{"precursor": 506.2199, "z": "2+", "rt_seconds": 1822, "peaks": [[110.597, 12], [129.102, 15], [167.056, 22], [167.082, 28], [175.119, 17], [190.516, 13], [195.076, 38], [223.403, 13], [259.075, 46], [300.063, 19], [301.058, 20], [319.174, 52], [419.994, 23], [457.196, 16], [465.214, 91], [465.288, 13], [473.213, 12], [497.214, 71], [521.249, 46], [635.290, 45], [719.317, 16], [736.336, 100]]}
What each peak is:
* 175.12 = y1 +R
* 319.17 = y3 +GS
* 521.25 = y4 +W[+15.9949]
* 635.29 = y5 +N
* 736.34 = y6 +T
* 719.32 = y6-NH3
* 259.08 = b2-NH3
* 497.21 = p-H2O^2
Leading candidate: QM[+15.9949]TNW[+15.9949]GSR
Match confidence: 90%
Competing matches: none found
Chemical formula: C40H62N14O15S
Theoretical neutral mass: 1010.4240 Da
Mass error: +1.3 ppm
Explained intensity: 54%
Bond coverage: 5 of 7
Protein: Citrate/oxoglutarate carrier protein (YHM2, Q04013)
Precursor neutral mass: 1010.425 Da
Residues the ladder does not order: Q1-M2, G6-S7

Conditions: The origin of the sample is Saccharomyces cerevisiae. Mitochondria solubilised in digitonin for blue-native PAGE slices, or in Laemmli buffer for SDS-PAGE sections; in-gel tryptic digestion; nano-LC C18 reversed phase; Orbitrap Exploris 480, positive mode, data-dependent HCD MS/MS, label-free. Proteins were cut into peptides with trypsin. Data were collected on Orbitrap Exploris 480.